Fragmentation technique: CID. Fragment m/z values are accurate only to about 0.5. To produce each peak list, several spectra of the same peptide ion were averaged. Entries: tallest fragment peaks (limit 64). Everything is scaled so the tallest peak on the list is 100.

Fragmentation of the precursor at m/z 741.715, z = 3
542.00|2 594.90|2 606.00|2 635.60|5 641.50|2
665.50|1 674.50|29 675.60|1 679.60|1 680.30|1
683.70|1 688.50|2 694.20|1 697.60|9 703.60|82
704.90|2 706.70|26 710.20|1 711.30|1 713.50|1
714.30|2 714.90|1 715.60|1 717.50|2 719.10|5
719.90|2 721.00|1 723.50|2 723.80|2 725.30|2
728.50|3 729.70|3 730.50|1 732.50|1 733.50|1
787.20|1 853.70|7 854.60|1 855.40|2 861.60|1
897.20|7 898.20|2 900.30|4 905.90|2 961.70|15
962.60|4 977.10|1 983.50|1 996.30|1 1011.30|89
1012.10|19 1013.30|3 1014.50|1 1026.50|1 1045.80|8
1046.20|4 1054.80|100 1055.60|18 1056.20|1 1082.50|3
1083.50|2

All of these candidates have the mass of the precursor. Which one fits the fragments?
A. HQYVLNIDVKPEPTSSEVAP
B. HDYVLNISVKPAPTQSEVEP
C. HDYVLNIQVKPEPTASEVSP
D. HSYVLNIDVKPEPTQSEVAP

HDYVLNIQVKPEPTASEVSP, option C.

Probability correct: 99%
Explained peaks: {"1082.50": "b9", "542.00": "b9++", "719.10": "b12++", "853.70": "b15++", "897.20": "b16++", "961.70": "b17++", "1011.30": "b18++", "674.50": "b18+++", "1054.80": "b19++", "703.60": "b19+++", "1045.80": "b19-H2O++", "1083.50": "b9 isotope"}